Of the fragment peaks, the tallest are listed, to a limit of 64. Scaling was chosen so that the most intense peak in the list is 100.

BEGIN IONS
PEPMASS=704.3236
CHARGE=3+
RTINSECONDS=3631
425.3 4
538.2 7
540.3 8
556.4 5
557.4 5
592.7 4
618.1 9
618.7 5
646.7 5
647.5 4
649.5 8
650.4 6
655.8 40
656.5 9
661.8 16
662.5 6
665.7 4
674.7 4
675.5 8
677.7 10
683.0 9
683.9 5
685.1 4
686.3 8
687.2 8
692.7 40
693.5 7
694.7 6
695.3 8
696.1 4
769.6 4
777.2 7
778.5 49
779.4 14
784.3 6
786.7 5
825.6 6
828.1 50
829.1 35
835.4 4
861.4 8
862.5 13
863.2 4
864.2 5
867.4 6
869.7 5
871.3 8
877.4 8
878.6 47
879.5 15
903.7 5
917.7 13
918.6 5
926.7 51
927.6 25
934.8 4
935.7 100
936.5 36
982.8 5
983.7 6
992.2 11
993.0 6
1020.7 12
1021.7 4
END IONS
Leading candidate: AGINTVEELANKSEDDM[Oxidation]MK (0.70); alternatively AGINTVEELANKSEDDMM[Oxidation]K (0.25)
Protein: DNA-directed RNA polymerase subunit alpha (rpoA, Q18CI5); Residues: 269-287
Fragment annotation for the first candidate:
- y3, 425.3
- y4, 540.3
- y6, 784.3
- y7, 871.3
- y11^2+, 649.5
- y13^2+, 778.5
- y14^2+, 828.1
- y15^2+, 878.6
- y16^2+, 935.7
- y17^2+, 992.2
- y17^3+, 661.8
- y18^2+, 1020.7
- b6, 556.4
- b17^2+, 917.7

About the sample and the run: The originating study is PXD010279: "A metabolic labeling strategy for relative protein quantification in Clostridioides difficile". Taxon: Clostridioides difficile 630. Sample conditions: strain: 630Δerm; material: cells; extract: cytosolic protein fraction; medium: brain heart infusion (BHI) complex medium; time: late exponential phase; internal standard: 15N-labelled cells grown on 15N-CDCM. enzyme=trypsin. For these measurements the instrument was LTQ Orbitrap Velos and fragmentation was done by CID. Low-resolution MS/MS; allow 0.5 m/z on fragment masses.